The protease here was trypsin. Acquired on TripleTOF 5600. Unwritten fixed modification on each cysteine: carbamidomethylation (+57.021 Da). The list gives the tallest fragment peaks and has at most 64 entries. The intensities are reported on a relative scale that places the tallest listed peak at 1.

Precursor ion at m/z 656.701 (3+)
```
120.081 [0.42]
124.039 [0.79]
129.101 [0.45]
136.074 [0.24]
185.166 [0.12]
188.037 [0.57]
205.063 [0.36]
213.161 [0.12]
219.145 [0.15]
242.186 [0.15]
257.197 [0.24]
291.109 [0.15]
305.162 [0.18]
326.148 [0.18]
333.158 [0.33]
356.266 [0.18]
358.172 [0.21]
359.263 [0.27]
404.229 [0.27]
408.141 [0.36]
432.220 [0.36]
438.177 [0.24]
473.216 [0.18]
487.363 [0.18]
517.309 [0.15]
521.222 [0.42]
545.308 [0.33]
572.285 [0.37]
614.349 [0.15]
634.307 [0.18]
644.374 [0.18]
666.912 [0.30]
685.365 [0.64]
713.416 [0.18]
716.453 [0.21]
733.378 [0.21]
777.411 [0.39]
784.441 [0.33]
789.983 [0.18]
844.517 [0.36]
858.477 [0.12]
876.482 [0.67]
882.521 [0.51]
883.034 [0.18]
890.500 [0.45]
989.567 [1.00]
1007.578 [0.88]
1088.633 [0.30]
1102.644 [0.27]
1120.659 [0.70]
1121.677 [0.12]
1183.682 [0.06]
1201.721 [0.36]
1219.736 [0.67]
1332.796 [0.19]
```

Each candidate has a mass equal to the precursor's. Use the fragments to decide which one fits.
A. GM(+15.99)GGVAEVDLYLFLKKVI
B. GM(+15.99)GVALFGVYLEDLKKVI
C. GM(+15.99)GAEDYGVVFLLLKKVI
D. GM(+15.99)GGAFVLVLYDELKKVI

Answer D: GM(+15.99)GGAFVLVLYDELKKVI.

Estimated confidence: confident
Peak annotations:
ion	m/z
y8-H2O+	989.57
y8+	1007.58
y9+	1120.66
y10+	1219.74
b8-CH4SO+	685.37
y16++	882.52
imm(F)	120.08
int LYDE	521.22
b7-CH4SO+	572.29
b2+	205.06
int YDE	408.14
y7+	844.52
y10-H2O+	1201.72
int GGAF	333.16
b9-CH4SO+	784.44
y11++	666.91
y9-H2O+	1102.64
y3+	359.26
imm(Y)	136.07
y12++	716.45
y11+	1332.80
y4+	487.36
b5-CH4SO+	326.15
int KKV	356.27
b6-CH4SO+	473.22
y13++	789.98
y2-H2O+	213.16